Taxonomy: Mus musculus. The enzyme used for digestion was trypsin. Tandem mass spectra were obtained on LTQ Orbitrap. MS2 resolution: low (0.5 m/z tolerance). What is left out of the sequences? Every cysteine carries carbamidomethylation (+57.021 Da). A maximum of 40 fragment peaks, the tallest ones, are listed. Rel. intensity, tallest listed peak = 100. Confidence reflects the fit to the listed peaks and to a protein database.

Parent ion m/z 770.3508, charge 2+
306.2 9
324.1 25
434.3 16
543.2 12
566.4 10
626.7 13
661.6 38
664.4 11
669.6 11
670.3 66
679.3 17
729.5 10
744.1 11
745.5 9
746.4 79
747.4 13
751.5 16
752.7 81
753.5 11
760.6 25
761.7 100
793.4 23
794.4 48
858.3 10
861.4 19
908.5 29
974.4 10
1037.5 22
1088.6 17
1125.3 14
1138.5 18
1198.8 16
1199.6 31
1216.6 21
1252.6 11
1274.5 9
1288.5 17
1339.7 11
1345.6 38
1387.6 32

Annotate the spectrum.
y5: 664.4
y6: 793.4
y7: 908.5
y8: 1037.5
y9: 1138.5
y10: 1252.6
y11: 1339.7
y11++: 670.3
b7: 747.4
b11: 1274.5
b12: 1387.6
y11-H2O++: 661.6
precursor-H2O++: 761.7

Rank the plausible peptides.
SLSNTEDECTHLK(+6.02)
Confidence: 99%

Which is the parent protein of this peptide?
Sarcolemmal membrane-associated protein (Slmap, Q3URD3), residues 278 to 290.

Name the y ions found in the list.
y5, y6, y7, y8, y9, y10 and y11.